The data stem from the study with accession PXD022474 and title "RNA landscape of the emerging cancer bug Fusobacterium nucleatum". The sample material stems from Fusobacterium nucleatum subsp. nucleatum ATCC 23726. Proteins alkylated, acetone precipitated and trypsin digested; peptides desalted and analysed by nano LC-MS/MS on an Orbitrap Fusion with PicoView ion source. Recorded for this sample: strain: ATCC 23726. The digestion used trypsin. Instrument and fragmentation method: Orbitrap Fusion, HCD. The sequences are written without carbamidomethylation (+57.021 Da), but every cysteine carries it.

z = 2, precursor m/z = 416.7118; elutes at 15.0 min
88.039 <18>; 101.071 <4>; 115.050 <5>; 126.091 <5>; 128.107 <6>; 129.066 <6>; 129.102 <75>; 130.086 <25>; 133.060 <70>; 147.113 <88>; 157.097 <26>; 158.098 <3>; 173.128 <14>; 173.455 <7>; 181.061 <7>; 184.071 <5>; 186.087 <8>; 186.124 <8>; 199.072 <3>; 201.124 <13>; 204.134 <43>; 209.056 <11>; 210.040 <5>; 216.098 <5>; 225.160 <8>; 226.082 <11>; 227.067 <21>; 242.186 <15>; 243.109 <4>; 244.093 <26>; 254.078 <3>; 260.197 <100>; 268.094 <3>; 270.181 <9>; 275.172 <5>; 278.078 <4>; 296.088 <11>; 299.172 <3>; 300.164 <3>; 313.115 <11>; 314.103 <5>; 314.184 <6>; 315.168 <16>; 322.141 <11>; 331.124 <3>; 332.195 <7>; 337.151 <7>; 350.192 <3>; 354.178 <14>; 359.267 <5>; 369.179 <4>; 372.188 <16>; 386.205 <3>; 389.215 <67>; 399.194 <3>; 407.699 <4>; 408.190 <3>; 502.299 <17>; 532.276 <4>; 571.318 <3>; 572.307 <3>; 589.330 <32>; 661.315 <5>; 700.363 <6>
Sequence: DQSIGQGK, 99%
Chemical formula: C33H57N11O14 | Error: +0.5 ppm | Share of listed intensity explained: 60% | Cleavages seen: 6 of 7 | From protein: Protein RecA (recA, Q8RFY0) | Observed mass: 831.409 Da
Peaks accounted for: {"y1": 147.11, "y1-H2O": 129.10, "y4": 389.22, "y2": 204.13, "y6": 589.33, "b2": 244.09, "y1-NH3": 130.09, "b2-NH3": 227.07, "a1": 88.04, "y5": 502.30, "y4-NH3": 372.19, "y3-NH3": 315.17, "int SI-CO": 173.13, "int SI": 201.12, "b3-H2O": 313.12, "b2-H2O": 226.08, "int GQ": 186.09, "y2-H2O": 186.12, "y3": 332.20, "y7-NH3": 700.36, "y3-H2O": 314.18, "a2": 216.10, "Q immonium": 101.07, "int GQG": 243.11, "y6-NH3": 572.31, "y7-H2O++": 350.19, "int QSIG": 386.21, "y6-H2O": 571.32, "b3": 331.12, "int IGQ": 299.17}